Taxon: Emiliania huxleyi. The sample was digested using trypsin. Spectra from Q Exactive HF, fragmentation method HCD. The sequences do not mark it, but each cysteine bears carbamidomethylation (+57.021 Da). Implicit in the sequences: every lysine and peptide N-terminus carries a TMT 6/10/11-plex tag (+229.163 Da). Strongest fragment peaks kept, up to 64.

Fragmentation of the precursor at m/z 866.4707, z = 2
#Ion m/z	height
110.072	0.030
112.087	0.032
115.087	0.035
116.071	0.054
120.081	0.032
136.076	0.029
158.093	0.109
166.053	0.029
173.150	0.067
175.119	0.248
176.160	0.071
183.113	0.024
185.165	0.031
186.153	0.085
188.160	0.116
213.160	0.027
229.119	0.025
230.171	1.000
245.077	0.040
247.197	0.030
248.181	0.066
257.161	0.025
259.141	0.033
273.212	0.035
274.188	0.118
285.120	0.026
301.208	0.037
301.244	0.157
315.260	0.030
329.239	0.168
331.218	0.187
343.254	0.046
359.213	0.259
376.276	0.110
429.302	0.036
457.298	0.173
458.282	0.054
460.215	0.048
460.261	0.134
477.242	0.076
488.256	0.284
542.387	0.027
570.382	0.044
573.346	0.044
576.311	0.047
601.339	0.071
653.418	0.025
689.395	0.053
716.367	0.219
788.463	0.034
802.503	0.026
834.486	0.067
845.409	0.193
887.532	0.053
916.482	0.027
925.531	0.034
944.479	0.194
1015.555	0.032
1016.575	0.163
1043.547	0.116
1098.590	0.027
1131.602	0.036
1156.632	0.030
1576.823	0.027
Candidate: EEIDEVVLVGGSTR (confidence 99%)
Chemical formula: C71[13C]4H127N18[15N]O27 | Calculated monoisotopic mass: 1730.9253 Da | Precursor mass error: +0.9 ppm | Share of listed intensity explained: 66% | Bond coverage: 10 of 13
Labelled peaks:
Imm-R-NH3	112.087
y1-NH3	158.093
y1	175.119
internal VL-CO	185.165
internal VL	213.160
internal ID	229.119
tag ion	230.171
internal DE	245.077
y2-NH3	259.141
a1	331.218
b1	359.213
y5-NH3	460.215
a2	460.261
y5	477.242
b2	488.256
a3	573.346
y6	576.311
b3	601.339
y7	689.395
b4	716.367
y8	788.463
b5	845.409
y9	887.532
a6	916.482
b6	944.479
a7	1015.555
y10	1016.575
b7	1043.547
y11	1131.602
b8	1156.632